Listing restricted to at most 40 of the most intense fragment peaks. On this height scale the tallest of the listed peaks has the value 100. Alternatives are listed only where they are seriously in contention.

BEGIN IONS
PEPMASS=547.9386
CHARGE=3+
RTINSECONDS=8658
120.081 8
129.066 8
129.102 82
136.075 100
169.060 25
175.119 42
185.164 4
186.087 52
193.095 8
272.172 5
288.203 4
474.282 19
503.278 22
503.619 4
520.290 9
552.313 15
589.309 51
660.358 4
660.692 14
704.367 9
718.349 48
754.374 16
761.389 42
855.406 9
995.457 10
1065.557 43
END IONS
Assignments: y1 +R 175.119 | y2 +I 288.203 | y3 +W 474.282 | y4 +D 589.309 | y5 +E 718.349 | y8 +GGY 995.457 | b6 704.367 | b7 +G 761.389 | b2-NH3^2+ 120.081 | Imm-Y 136.075
Suggested sequence: VREYVGGYEDWIR - confident
PTMs: none
Precursor mass error: -0.4 ppm
Explained intensity: 51%
Species: Pseudomonas putida

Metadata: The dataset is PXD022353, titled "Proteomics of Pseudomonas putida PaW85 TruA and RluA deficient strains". Species: Pseudomonas putida KT2440. Experimental condition: strain: PaW85 (KT2440 isogenic); material: whole cells; genotype: wild type; medium: M9 glucose + casamino acids; time: mid-log phase. Protease: trypsin. The instrument in this experiment was LTQ Orbitrap XL.